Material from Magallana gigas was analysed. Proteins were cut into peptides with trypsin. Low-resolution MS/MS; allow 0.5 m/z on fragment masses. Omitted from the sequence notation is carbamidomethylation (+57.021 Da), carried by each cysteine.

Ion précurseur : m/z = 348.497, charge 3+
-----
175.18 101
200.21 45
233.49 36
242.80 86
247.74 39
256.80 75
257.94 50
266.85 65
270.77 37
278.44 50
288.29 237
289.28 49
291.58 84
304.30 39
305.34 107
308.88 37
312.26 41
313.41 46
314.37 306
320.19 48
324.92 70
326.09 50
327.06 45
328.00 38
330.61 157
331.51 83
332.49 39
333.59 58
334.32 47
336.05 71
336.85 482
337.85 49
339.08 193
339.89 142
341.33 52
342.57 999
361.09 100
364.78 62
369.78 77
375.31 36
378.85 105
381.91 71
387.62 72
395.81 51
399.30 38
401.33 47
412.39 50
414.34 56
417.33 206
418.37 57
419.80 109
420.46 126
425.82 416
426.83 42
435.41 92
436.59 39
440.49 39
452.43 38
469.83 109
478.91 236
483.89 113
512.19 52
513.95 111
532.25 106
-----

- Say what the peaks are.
  288.29 y2 +IR
417.33 y3 +E
532.25 y4 +D
478.91 y8(2+)
312.26 b3 +SSH
512.19 b5 +EA
314.37 b6(2+) +D
378.85 b7(2+) +E
305.34 b6-H2O(2+)
175.18 y1 or b2
435.41 y7(2+) or b8(2+)
342.57 precursor-H2O(3+)
418.37 y3 iso1

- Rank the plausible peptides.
  SSHEADEIR - 99%

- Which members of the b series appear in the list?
  b3, b5, b6 and b7.